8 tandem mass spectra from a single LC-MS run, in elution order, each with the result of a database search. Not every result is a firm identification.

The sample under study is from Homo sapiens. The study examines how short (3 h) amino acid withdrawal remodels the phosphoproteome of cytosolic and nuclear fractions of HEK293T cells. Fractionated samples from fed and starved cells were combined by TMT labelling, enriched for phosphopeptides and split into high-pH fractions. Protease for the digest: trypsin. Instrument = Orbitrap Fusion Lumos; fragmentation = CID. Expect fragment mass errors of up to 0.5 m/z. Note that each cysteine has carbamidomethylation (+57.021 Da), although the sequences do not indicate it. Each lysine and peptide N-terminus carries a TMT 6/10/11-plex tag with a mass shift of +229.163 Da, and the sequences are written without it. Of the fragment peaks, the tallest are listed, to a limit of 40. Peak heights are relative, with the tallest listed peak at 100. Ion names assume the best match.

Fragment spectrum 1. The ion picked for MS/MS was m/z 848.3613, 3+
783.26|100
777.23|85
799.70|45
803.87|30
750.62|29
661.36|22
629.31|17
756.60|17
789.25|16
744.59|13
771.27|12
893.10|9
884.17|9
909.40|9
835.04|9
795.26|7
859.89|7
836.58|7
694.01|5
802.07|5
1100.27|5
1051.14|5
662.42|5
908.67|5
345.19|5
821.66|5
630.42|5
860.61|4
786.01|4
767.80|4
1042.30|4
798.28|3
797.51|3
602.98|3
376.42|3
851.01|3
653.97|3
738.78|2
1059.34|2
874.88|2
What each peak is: {"y1 +K": 376.42, "y4 +PGM": 661.36, "y8": 1059.34, "y11^2 +HS(+79.97)L": 738.78, "y14^2 +PSR": 909.40, "y18^2": 1100.27, "b1 +D": 345.19, "b9^2": 602.98, "y12-H3PO4^2": 767.80, "y14-H3PO4^2": 859.89, "y18-H3PO4^2": 1051.14, "b5-H3PO4": 629.31, "b11-H3PO4^2": 694.01, "b12-H2O^2": 777.23, "b15-H3PO4^2": 893.10, "b5-H3PO4 13C": 630.42, "y4 13C": 662.42}
Candidate: DGSGT(+79.97)PSRHS(+79.97)LSGSS(+79.97)PGMK 0.40; else DGSGT(+79.97)PSRHSLS(+79.97)GSS(+79.97)PGMK 0.15; else DGS(+79.97)GTPSRHS(+79.97)LSGSS(+79.97)PGMK 0.10; else DGSGT(+79.97)PSRHSLSGS(+79.97)S(+79.97)PGMK 0.05
Localization is not certain.

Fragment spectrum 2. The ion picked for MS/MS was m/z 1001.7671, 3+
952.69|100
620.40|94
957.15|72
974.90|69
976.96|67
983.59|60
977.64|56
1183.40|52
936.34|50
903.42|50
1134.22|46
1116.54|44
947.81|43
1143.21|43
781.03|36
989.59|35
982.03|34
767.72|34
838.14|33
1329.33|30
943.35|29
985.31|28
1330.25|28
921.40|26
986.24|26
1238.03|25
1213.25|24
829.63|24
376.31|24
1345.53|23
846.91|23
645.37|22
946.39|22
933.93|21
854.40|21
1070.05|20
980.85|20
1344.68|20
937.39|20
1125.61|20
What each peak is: {"y1 +K": 376.31, "y3 +PF": 620.40, "y4 +F": 767.72, "y5 +S": 854.40, "y9": 1344.68, "b10^2": 645.37, "b13^2 +SS(+79.97)D": 829.63, "y7-H2O": 1125.61, "b13-H3PO4^2": 781.03, "b14-H3PO4^2": 838.14, "b15-H2O^2": 921.40, "b16-H3PO4^2": 946.39, "b19-H3PO4^2": 1143.21}
Candidate: AVSGYQSHDDSS(+79.97)DNSECSFPFK selected as M+1 0.30; else AVSGYQSHDDS(+79.97)SDNSECSFPFK selected as M+1 0.20; else AVS(+79.97)GYQSHDDSSDNSECSFPFK selected as M+1 0.15; else AVSGYQS(+79.97)HDDSSDNSECSFPFK selected as M+1 0.15
Localization is not certain.

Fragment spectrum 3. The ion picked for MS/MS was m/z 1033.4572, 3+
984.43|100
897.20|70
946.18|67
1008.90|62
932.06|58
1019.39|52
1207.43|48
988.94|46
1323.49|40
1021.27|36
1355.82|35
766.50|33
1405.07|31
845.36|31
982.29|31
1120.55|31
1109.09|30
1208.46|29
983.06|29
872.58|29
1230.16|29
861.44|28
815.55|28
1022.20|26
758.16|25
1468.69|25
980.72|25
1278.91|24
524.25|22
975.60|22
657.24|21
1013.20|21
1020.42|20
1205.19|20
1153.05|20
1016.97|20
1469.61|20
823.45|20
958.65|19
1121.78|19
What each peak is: {"y4": 524.25, "y6 +SF": 758.16, "y7 +S": 845.36, "y8 +S": 932.06, "y9 +S": 1019.39, "y10 +T": 1120.55, "y11 +S": 1207.43, "y13 +NF": 1468.69, "b13^2": 815.55, "b14^2 +N": 872.58, "b15^2 +F": 946.18, "b23^2": 1323.49, "b24^2 +Y": 1405.07, "b13-H3PO4^2": 766.50, "b14-H3PO4^2": 823.45, "b15-H3PO4^2": 897.20, "b21-H2O^2": 1205.19, "b24-H3PO4^2": 1355.82, "b22-H2O^2 or b22-NH3^2": 1278.91, "y9 13C": 1020.42, "y11 13C": 1208.46, "y13 13C": 1469.61}
Candidate: SHTVTTTASS(+79.97)FAENFSTSSSSFAYDR selected as M+1 0.25; else SHTVTTTAS(+79.97)SFAENFSTSSSSFAYDR selected as M+1 0.20; else S(+79.97)HTVTTTASSFAENFSTSSSSFAYDR selected as M+1 0.15; else SHTVTT(+79.97)TASSFAENFSTSSSSFAYDR selected as M+1 0.10
Localization is not certain.

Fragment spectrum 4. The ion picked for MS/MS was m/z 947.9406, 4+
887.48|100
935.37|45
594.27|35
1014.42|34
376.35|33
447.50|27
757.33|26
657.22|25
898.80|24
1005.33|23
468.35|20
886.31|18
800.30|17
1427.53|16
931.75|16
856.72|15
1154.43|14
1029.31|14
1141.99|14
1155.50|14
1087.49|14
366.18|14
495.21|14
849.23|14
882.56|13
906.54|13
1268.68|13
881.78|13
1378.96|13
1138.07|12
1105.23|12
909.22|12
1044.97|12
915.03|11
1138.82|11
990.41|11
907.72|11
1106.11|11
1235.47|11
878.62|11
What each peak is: {"y1 +K": 376.35, "y3 +FA": 594.27, "y4 +Y": 757.33, "y5 +E": 886.31, "y6 +Q": 1014.42, "y20^2": 1268.68, "b6": 800.30, "b7 +S": 887.48, "b10-H3PO4": 1154.43}
Candidate: TPEGDASPST(+79.97)PEENETTTTSAFTIQEYFAK selected as M+1 0.30; else TPEGDASPS(+79.97)TPEENETTTTSAFTIQEYFAK selected as M+1 0.20; else TPEGDASPSTPEENETTTTS(+79.97)AFTIQEYFAK selected as M+1 0.10; else TPEGDAS(+79.97)PSTPEENETTTTSAFTIQEYFAK selected as M+1 0.05
Localization is not certain.

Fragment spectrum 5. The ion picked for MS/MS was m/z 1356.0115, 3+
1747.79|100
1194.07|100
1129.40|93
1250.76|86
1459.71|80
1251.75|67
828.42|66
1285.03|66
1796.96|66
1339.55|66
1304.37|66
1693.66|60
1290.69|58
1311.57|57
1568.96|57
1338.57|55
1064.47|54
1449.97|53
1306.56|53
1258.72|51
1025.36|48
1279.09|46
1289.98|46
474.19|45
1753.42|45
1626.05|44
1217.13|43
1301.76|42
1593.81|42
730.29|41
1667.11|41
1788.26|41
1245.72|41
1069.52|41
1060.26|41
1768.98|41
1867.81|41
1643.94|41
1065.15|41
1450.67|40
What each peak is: {"y8": 1069.52, "b2 +ED": 474.19, "b9": 1459.71, "b11^2 +PV": 828.42, "b12 +I": 1768.98, "b15^2 +TEE": 1064.47, "b16^2 +E": 1129.40, "b17^2 +E": 1194.07, "b18^2 +N": 1250.76, "b22-H3PO4^2": 1449.97, "b26-H3PO4^2": 1667.11}
Candidate: EDKPLSLSMPVITEEEENESLS(+79.97)GTEFTASK selected as M+1 0.20; else EDKPLSLSMPVITEEEENES(+79.97)LSGTEFTASK selected as M+1 0.15; else PM(+15.99)YYFLSMLSATDLSLSLCTLSTTLGVFWFEAR 0.10; else EDKPLSLSMPVITEEEENESLSGTEFTAS(+79.97)K selected as M+1 0.05

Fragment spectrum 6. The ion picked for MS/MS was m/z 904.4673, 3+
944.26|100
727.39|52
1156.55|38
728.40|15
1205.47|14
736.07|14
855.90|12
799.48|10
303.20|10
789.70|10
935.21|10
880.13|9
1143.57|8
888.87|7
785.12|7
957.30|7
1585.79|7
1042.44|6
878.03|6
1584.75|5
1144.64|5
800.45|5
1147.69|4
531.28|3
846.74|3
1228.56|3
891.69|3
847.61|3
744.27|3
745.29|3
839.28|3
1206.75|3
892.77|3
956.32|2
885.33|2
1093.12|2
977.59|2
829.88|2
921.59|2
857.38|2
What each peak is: {"y2 +QR": 303.20, "y10": 1143.57, "y13^2 +RYD": 789.70, "y16^2 +PPD": 944.26, "y20^3": 799.48, "b11^2": 785.12, "b18^2": 1147.69, "b19^2 +D": 1205.47, "y16-H2O^2": 935.21, "b7-H3PO4": 921.59, "b11-H3PO4^2": 736.07, "b16-H3PO4^2": 977.59, "b19-H3PO4^2": 1156.55, "b10^2 or b5-H3PO4": 727.39, "y10 13C": 1144.64}
Candidate: SITIT(+79.97)PPDRYDSLGLLELDQR 0.65; else S(+79.97)ITITPPDRYDSLGLLELDQR 0.20; else SIT(+79.97)ITPPDRYDSLGLLELDQR 0.15
Localization is not certain.

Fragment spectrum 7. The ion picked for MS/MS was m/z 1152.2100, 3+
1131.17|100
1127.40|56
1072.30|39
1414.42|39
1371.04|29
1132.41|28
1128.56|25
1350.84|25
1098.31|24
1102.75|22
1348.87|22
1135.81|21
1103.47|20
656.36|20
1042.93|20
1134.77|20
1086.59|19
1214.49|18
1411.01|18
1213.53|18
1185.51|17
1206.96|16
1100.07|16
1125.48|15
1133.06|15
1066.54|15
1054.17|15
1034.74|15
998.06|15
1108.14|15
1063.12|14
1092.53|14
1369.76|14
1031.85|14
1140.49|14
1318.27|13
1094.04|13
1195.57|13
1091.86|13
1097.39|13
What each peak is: {"y9": 1072.30, "y10 +L": 1185.51, "y12 +AL": 1369.76, "y24^2": 1350.84, "b14^2": 1042.93, "b2-H3PO4": 656.36}
Candidate: KS(+79.97)PMM(+15.99)PENAENEGDALLQFTAEFSSR selected as M+1 0.35; else KS(+79.97)PM(+15.99)MPENAENEGDALLQFTAEFSSR selected as M+1 0.35
Localization is not certain.

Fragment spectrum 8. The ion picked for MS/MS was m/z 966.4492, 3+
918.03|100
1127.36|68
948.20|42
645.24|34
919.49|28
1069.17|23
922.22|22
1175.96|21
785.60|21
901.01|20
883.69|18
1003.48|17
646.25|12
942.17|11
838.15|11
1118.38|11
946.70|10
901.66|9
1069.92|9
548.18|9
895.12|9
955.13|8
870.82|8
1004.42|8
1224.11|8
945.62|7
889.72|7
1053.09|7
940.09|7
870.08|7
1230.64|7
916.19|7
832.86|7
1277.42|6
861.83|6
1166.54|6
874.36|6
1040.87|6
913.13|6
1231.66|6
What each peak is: {"y5": 548.18, "y6 +P": 645.24, "y15^2": 785.60, "y17^2 +TS(+79.97)": 919.49, "y18^2 +G": 948.20, "y20^2 +PI": 1053.09, "b7": 1003.48, "b19^2": 1127.36, "b20^2 +P": 1175.96, "b10-H3PO4": 1230.64, "b20-H2O^2": 1166.54, "b19-H2O^2 or b19-NH3^2": 1118.38, "y6 13C": 646.25, "b10-H3PO4 13C": 1231.66}
Candidate: FDPFGPIGTS(+79.97)PPGPNPDHLPPPGYD 0.75; else FDPFGPIGT(+79.97)SPPGPNPDHLPPPGYD 0.10
Localization is not certain.